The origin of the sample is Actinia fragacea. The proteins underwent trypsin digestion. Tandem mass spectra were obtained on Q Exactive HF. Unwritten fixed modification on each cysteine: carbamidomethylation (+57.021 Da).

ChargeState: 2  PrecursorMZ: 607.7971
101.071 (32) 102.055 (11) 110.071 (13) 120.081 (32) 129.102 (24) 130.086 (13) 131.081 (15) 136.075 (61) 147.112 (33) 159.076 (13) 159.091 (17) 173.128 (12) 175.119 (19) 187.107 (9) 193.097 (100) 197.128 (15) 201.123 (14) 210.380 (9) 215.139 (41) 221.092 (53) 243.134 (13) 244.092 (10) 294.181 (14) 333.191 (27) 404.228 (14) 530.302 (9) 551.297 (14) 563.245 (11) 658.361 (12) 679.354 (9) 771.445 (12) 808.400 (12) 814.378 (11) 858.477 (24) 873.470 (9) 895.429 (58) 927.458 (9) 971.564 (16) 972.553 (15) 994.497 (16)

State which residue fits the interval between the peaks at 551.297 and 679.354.
Gap of 128.057 observed, consistent with residue mass 128.059 for glutamine (Q).

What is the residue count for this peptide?
10 residues.

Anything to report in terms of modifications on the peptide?
No modification to report.

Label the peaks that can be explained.
101.07	immonium Q
102.06	immonium E
120.08	immonium F
129.10	y1-H2O+
130.09	y1-NH3+
136.08	immonium Y
147.11	y1+
159.09	immonium W
187.11	VS internal
193.10	a2+
221.09	b2+
333.19	y2+
404.23	y3+
551.30	y4+
679.35	y5+
808.40	y6+
895.43	y7+
994.50	y8+

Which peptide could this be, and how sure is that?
{"GYVSEQFAWK": "near certain, 99%"}
Probable co-eluting peptide: EILSLQNQLR [z=2] - y1+ 175.12, b2+ 243.13, y4+ 530.30, y5+ 658.36, y6+ 771.45, y7+ 858.48, y8+ 971.56